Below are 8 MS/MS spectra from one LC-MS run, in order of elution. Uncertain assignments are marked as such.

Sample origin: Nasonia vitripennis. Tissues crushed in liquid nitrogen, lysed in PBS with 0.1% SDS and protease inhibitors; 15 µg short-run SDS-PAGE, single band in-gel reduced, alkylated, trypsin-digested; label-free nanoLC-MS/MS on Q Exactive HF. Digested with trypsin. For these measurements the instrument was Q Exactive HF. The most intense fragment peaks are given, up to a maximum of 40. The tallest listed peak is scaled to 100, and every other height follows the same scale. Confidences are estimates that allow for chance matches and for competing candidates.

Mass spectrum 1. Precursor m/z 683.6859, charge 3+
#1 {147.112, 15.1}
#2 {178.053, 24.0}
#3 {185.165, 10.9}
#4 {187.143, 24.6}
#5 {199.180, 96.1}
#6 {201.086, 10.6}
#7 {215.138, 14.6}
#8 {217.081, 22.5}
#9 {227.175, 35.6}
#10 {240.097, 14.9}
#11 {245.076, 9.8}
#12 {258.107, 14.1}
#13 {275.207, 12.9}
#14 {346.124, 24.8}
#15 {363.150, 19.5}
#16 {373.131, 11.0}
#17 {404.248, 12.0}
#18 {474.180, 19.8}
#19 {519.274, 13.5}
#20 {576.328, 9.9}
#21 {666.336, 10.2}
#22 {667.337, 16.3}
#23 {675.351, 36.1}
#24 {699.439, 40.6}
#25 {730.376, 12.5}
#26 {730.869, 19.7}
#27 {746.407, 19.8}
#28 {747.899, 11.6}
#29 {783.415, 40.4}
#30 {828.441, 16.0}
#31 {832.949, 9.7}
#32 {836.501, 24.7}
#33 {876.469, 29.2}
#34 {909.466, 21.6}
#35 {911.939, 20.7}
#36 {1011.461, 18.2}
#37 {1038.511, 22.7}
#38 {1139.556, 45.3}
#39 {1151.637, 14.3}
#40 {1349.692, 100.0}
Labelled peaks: 147.112 y(1) +K | 275.207 y(2) +K | 404.248 y(3) +E | 519.274 y(4) +D | 746.407 y(6) +NI | 909.466 y(7) +Y | 1038.511 y(8) +E | 1139.556 y(9) +T | 1349.692 y(11) +PL | 675.351 y(11)^2+ | 911.939 y(15)^2+ | 227.175 b(2) +IL | 666.336 y(11)-H2O^2+ | 730.376 y(12)-H2O^2+ | 730.869 y(12)-NH3^2+ | 199.180 a(2) | 187.143 internal-LT-CO | 215.138 internal-LT | 217.081 internal-TD | 240.097 internal-EQ-H2O | 245.076 internal-DE | 258.107 internal-EQ | 346.124 internal-TDE | 474.180 internal-TDEQ
Candidate sequences:
  ILTDEQPLTEYNIDEKK, probability 99%
Measured neutral mass: 2048.036 Da

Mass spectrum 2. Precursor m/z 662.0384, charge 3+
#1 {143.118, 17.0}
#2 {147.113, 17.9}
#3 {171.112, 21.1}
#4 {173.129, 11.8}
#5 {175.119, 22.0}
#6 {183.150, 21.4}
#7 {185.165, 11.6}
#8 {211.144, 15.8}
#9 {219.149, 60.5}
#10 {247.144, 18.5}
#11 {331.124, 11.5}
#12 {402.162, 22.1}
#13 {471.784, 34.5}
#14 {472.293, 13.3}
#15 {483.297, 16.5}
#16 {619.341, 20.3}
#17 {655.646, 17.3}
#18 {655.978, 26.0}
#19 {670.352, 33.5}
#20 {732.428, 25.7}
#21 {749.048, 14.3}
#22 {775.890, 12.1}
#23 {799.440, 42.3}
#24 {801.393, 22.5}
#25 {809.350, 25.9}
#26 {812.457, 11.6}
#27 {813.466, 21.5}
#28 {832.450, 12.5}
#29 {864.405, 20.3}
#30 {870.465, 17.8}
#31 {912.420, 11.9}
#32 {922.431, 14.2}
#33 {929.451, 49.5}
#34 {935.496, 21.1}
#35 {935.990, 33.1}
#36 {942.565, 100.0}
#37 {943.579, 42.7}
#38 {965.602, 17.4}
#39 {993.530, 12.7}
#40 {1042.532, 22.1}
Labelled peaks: 147.113 y(1) +K | 619.341 y(6) | 732.428 y(7) +L | 942.565 y(9) +PL | 471.784 y(9)^2+ | 670.352 b(7) | 801.393 b(8) +M | 929.451 b(9) +Q | 1042.532 b(10) +I | 912.420 b(9)-NH3
Candidate sequences:
  KQGGLGEMQIPLLADKSAK, probability 90%
Measured neutral mass: 1983.093 Da

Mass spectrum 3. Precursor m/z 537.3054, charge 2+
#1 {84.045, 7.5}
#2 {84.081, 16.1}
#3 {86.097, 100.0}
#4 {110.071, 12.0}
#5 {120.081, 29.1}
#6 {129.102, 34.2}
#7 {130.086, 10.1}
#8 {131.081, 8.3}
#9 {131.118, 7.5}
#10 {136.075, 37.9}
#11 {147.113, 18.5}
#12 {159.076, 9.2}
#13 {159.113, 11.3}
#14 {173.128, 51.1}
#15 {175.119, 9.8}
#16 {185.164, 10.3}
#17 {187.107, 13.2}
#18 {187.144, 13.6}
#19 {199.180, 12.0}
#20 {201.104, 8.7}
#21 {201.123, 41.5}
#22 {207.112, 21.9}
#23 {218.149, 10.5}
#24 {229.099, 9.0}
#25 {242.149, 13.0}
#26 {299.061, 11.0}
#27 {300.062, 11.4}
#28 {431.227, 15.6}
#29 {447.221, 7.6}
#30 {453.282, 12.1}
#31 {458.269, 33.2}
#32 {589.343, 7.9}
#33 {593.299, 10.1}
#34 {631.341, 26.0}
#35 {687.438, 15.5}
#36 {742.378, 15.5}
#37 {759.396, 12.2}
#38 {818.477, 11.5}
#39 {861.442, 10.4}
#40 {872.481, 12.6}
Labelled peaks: 147.113 y(1) +K | 687.438 y(6) | 818.477 y(7) +M | 458.269 y(8)^2+ +P | 159.076 b(2) +GT | 129.102 y(1)-H2O | 130.086 y(1)-NH3 | 131.081 a(2) | 84.081 immonium K-NH3 | 86.097 immonium L/I
Candidate sequences:
  GTPMINSLIK, probability 90%
Measured neutral mass: 1072.596 Da
Another precursor seems to contribute: SLLQALNDAK (2+), giving 201.123 b(2) | 218.149 y(2) | 447.221 y(4) | 631.341 y(6) | 759.396 y(7) | 872.481 y(8)

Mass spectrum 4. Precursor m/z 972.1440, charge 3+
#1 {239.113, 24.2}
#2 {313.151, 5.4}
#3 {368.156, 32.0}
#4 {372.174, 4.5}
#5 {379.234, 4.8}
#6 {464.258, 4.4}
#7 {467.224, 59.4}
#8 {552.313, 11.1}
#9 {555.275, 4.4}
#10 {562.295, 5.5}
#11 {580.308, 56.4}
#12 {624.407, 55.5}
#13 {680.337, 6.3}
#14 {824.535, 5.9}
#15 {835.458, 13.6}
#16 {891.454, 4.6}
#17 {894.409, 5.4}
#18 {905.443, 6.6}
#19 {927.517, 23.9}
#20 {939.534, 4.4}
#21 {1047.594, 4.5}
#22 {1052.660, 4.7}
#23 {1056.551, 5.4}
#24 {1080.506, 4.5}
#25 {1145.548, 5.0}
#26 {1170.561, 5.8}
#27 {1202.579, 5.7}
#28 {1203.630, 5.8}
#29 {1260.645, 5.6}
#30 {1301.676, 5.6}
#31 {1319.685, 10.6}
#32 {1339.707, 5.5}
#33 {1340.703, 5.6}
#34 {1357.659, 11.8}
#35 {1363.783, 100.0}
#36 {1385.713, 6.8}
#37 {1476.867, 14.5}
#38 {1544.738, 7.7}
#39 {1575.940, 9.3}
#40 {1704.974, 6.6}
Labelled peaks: 927.517 y(8) | 464.258 y(8)^2+ | 1056.551 y(9) +E | 1203.630 y(10) +F | 1544.738 y(13) +PDE | 1080.506 y(19)^2+ | 1357.659 y(24)^2+
Candidate sequences:
  TVPSQLEATAEKDPDEFEPLDQDVLK, probability 60%
Measured neutral mass: 2913.410 Da

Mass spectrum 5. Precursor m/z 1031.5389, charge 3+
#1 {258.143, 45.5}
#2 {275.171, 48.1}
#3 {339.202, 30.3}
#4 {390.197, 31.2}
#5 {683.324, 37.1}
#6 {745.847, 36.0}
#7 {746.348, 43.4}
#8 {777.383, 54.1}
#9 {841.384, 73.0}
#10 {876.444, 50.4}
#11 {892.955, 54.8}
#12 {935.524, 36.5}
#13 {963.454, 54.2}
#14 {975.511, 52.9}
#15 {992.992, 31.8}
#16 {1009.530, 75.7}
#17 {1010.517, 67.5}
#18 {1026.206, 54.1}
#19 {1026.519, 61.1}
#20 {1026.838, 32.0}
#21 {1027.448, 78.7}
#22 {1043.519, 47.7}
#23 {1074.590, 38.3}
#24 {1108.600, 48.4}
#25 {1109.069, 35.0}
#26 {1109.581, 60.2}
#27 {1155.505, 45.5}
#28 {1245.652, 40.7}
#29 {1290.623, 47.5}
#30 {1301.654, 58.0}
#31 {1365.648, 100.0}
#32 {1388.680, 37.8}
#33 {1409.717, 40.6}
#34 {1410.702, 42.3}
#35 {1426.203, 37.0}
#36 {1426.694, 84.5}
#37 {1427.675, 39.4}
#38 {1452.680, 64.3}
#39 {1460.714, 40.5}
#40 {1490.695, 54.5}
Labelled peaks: 275.171 y(2) +QK | 390.197 y(3) +D | 1009.530 y(8) | 1108.600 y(9) +V | 1245.652 y(10) +H | 1109.069 y(19)^2+ | 1426.203 y(24)^2+ | 777.383 b(6) | 876.444 b(7) +V | 975.511 b(8) +V | 1074.590 b(9) +V | 992.992 b(17)^2+ | 1409.717 b(24)^2+ | 258.143 y(2)-NH3 | 892.955 y(15)-H2O^2+ | 339.202 b(3)-H2O | 1109.581 y(19)^2+ 13C | 1426.694 y(24)^2+ 13C
Candidate sequences:
  KIDYQEVVVSEVTDELHVYTQKVDQK, probability 90%
Measured neutral mass: 3091.595 Da

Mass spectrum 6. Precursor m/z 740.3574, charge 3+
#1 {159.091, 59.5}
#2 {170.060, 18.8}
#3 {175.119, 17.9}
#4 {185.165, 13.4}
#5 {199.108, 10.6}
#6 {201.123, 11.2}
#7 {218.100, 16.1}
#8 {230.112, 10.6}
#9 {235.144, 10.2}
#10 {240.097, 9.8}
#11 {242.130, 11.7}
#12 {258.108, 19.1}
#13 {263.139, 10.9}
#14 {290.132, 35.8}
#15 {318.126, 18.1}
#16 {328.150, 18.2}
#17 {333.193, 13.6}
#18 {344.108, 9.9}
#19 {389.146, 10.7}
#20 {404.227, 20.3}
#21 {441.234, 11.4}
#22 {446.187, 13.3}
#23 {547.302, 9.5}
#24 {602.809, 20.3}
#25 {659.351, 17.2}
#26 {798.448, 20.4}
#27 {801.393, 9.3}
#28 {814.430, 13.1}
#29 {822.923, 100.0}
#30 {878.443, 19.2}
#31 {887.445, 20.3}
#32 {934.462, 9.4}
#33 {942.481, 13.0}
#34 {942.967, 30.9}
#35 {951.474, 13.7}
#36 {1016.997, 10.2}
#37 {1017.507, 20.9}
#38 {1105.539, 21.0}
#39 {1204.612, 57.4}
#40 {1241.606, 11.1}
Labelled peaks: 333.193 y(2) +WK | 404.227 y(3) +A | 1204.612 y(10) | 602.809 y(10)^2+ | 659.351 y(11)^2+ +I | 822.923 y(14)^2+ +PTE | 887.445 y(15)^2+ +E | 951.474 y(16)^2+ +Q | 1016.997 y(17)^2+ +M | 318.126 b(2) +WM | 446.187 b(3) +Q | 878.443 y(15)-H2O^2+ | 942.967 y(16)-NH3^2+ | 290.132 a(2) | 199.108 internal-PT | 230.112 internal-QE-CO | 240.097 internal-QE-H2O | 258.108 internal-QE | 328.150 internal-EPT | 389.146 internal-MQE | 441.234 internal-PTEI | 159.091 immonium W | 1017.507 y(17)^2+ 13C
Candidate sequences:
  WMQEPTEIPGLRDFDAWK, probability 90%
Measured neutral mass: 2218.050 Da

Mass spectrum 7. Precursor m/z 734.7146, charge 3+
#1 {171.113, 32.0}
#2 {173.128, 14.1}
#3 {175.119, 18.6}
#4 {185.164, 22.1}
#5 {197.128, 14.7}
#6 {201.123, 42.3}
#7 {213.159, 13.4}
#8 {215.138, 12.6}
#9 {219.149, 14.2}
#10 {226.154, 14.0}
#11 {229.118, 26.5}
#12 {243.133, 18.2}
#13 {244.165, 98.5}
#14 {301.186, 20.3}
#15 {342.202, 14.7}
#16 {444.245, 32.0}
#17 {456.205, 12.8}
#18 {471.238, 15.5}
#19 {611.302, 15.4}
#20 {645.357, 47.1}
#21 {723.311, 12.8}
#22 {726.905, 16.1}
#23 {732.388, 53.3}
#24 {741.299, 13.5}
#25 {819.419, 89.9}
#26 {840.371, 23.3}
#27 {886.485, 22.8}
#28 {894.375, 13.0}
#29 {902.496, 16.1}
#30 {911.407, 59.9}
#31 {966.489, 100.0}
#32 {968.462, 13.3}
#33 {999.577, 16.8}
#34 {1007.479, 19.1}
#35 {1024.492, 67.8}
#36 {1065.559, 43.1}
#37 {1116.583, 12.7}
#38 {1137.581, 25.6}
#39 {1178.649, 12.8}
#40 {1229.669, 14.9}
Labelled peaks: 244.165 y(2) +PK | 645.357 y(7) | 732.388 y(8) +S | 819.419 y(9) +S | 966.489 y(10) +F | 1065.559 y(11) +V | 1178.649 y(12) +I | 171.113 b(2) +AV | 741.299 b(7) | 840.371 b(8) +V | 911.407 b(9) +A | 1024.492 b(10) +L | 1137.581 b(11) +I | 226.154 y(2)-H2O | 894.375 b(9)-NH3 | 185.164 internal-IV-CO | 201.123 internal-VE-CO | 213.159 internal-IV | 229.118 internal-VE | 611.302 internal-PDDVAL
Candidate sequences:
  AVENPDDVALIVFSSGSSGLPK, probability 99%
Measured neutral mass: 2201.122 Da

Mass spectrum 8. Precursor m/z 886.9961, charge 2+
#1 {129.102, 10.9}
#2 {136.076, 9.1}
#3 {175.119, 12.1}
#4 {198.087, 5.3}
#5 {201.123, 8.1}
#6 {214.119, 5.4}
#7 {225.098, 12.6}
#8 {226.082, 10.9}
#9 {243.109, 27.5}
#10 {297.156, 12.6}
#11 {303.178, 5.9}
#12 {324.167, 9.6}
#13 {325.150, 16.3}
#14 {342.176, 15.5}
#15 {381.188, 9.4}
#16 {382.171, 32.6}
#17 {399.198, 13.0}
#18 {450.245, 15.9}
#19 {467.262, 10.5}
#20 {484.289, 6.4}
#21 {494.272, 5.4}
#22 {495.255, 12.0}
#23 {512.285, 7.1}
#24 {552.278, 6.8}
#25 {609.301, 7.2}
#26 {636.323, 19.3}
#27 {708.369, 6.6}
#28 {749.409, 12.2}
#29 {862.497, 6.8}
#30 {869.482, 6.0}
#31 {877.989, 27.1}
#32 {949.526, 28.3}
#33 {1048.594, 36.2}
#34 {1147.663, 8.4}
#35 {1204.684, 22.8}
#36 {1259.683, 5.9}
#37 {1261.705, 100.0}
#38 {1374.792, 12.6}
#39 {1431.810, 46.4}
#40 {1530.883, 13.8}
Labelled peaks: 175.119 y(1) +R | 303.178 y(2) +Q | 450.245 y(3) +F | 636.323 y(4) +W | 749.409 y(5) +L | 862.497 y(6) +L | 949.526 y(7) +S | 1048.594 y(8) +V | 1147.663 y(9) +V | 1204.684 y(10) +G | 1261.705 y(11) +G | 1374.792 y(12) +I | 1431.810 y(13) +G | 1530.883 y(14) +V | 243.109 b(2) +QN | 342.176 b(3) +V | 399.198 b(4) +G | 512.285 b(5) +I | 225.098 b(2)-H2O | 226.082 b(2)-NH3 | 324.167 b(3)-H2O | 325.150 b(3)-NH3 | 381.188 b(4)-H2O | 382.171 b(4)-NH3 | 494.272 b(5)-H2O | 495.255 b(5)-NH3 | 552.278 b(6)-NH3 | 609.301 b(7)-NH3 | 708.369 b(8)-NH3 | 484.289 a(5) | 877.989 parent-H2O^2+ | 201.123 internal-SL | 214.119 internal-NV
Candidate sequences:
  QNVGIGGVVSLLWFQR, probability 99%
Measured neutral mass: 1771.978 Da